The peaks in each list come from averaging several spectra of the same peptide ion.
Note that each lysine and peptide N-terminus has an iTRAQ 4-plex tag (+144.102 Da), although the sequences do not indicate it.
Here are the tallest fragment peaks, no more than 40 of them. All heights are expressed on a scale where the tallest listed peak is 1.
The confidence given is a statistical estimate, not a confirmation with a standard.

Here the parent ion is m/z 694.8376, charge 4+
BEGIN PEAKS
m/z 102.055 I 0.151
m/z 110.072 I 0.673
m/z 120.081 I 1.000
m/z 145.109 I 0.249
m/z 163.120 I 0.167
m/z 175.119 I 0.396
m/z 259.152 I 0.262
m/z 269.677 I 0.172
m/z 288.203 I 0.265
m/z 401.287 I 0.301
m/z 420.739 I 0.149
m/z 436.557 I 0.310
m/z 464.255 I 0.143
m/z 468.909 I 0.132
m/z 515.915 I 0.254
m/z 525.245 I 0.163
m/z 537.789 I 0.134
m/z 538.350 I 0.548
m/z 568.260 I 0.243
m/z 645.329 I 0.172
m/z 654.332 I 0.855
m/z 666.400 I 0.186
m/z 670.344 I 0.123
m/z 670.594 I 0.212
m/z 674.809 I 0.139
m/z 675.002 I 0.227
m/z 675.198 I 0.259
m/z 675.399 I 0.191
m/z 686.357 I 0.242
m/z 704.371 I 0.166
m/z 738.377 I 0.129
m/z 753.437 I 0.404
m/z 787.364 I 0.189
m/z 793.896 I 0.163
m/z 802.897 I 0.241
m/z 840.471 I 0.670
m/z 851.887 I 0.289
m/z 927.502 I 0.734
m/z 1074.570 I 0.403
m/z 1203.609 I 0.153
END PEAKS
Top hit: NLSSASHGPRSS[Phospho]PAEFSSSQHLLR
Probability: 80%
Competing matches: NLSSASHGPRS[Phospho]SPAEFSSSQHLLR (prob. 5%)
These differ only in where the modification sits.
From protein: GRB2-associated-binding protein 2 (Gab2, Q9Z1S8)
Fragment matches (best match):
BEGIN PEAKS
m/z 102.055 I 0.151 "Imm-E"
m/z 110.072 I 0.673 "Imm-H"
m/z 120.081 I 1.000 "Imm-F"
m/z 145.109 I 0.249 "cleaved tag"
m/z 163.120 I 0.167 "none"
m/z 175.119 I 0.396 "y1"
m/z 259.152 I 0.262 "b1"
m/z 269.677 I 0.172 "y4 2+"
m/z 288.203 I 0.265 "y2"
m/z 401.287 I 0.301 "y3"
m/z 420.739 I 0.149 "y7 2+"
m/z 436.557 I 0.310 "none"
m/z 464.255 I 0.143 "y8 2+"
m/z 468.909 I 0.132 "none"
m/z 515.915 I 0.254 "none"
m/z 525.245 I 0.163 "b14 3+"
m/z 537.789 I 0.134 "y9 2+"
m/z 538.350 I 0.548 "y4"
m/z 568.260 I 0.243 "b15 3+"
m/z 645.329 I 0.172 "none"
m/z 654.332 I 0.855 "b12-H3PO4 2+"
m/z 666.400 I 0.186 "y5"
m/z 670.344 I 0.123 "prec-H3PO4 4+"
m/z 670.594 I 0.212 "prec-H3PO4 4+ isotope"
m/z 674.809 I 0.139 "none"
m/z 675.002 I 0.227 "none"
m/z 675.198 I 0.259 "none"
m/z 675.399 I 0.191 "none"
m/z 686.357 I 0.242 "y12 2+"
m/z 704.371 I 0.166 "b6"
m/z 738.377 I 0.129 "b14-H3PO4 2+"
m/z 753.437 I 0.404 "y6"
m/z 787.364 I 0.189 "b14 2+"
m/z 793.896 I 0.163 "none"
m/z 802.897 I 0.241 "b15-H3PO4 2+"
m/z 840.471 I 0.670 "y7"
m/z 851.887 I 0.289 "b15 2+"
m/z 927.502 I 0.734 "y8"
m/z 1074.570 I 0.403 "y9"
m/z 1203.609 I 0.153 "y10"
END PEAKS

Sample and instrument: In terms of species, the sample is from Mus musculus. Ion dissociation was performed by HCD.